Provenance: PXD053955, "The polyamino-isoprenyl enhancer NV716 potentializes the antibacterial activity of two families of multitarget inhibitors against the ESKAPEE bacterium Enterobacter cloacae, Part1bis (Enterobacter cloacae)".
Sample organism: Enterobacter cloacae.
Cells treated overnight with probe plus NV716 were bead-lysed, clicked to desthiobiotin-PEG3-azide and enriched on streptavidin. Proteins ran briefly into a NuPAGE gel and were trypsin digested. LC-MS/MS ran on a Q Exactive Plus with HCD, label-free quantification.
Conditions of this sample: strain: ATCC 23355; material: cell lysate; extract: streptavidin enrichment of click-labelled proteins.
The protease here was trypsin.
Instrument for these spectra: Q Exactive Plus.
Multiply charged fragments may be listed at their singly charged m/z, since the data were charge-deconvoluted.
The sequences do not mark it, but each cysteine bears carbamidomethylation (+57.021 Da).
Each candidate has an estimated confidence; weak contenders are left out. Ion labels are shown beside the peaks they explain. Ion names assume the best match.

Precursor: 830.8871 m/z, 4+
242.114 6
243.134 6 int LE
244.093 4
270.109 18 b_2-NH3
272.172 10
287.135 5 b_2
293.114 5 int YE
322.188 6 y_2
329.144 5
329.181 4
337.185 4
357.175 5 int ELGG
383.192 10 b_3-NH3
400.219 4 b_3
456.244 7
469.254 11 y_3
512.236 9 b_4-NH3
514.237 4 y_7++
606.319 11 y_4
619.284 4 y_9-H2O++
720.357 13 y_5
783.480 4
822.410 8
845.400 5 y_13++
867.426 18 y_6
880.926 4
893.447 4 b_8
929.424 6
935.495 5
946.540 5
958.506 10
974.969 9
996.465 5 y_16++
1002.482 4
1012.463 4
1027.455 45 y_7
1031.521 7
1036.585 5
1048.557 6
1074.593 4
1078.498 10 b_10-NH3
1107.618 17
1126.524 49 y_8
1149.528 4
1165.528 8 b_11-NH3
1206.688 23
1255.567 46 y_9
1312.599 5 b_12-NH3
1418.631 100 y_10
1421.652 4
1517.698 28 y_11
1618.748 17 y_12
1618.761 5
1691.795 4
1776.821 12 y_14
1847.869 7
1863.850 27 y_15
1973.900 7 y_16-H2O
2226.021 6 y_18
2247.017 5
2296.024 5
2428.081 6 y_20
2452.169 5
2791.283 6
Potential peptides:
- [Carbamyl]-KDLELGGHMASFQSSATVYEVCFNHFFR	strong
Chemical formula: C148H214N40O44S2 | Monoisotopic mass: 3319.5179 Da | Share of listed intensity explained: 71% | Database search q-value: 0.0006 | Residues the ladder does not order: K1-D2, E4-H8, M9-A10, S11-F12, F27-R28